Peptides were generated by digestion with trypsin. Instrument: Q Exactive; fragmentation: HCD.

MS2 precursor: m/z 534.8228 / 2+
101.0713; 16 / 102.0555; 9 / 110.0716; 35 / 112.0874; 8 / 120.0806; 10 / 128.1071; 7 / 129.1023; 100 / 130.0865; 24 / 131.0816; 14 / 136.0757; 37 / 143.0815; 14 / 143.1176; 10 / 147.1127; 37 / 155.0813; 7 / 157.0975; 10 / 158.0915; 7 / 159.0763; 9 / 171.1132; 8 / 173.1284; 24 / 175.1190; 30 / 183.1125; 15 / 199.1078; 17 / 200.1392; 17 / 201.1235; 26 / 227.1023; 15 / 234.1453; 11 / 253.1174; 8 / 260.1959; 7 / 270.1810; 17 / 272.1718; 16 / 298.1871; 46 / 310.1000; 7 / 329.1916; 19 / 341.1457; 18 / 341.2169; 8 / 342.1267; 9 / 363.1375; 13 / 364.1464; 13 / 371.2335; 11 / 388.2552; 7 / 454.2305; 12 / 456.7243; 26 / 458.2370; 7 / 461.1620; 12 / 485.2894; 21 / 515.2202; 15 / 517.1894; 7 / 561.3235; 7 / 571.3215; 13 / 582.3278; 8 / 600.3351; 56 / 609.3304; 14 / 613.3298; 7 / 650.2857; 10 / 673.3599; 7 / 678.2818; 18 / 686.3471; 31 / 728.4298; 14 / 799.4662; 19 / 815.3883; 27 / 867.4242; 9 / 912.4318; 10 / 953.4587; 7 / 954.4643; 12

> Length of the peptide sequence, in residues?
10 residues in total.

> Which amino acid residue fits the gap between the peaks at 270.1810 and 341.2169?
The spacing comes out at 71.0359. That corresponds to alanine (A), residue mass 71.0371.

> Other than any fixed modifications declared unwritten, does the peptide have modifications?
Modifications to report: none.

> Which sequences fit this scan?
VGLAKPDQLK (firm)

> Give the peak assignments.
ion	m/z
immonium Q	101.07
a_2	129.10
y_1-NH3	130.09
y_1	147.11
b_2	157.10
y_2	260.20
b_3	270.18
int. PDQ	341.15
b_4	341.22
y_3	388.26
int. PDQL	454.23
y_9++	485.29
y_5-H2O	582.33
y_5	600.34
y_6	728.43
y_7	799.47

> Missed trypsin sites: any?
None were missed.

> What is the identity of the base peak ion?
Peak at m/z 129.1023, assigned a_2: the first 2 residues (VG), charge 1+, minus CO.

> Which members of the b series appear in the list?
b2, b3 and b4.

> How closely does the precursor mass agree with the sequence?
Against the calculated m/z of 534.8242, the error is -2.7 ppm.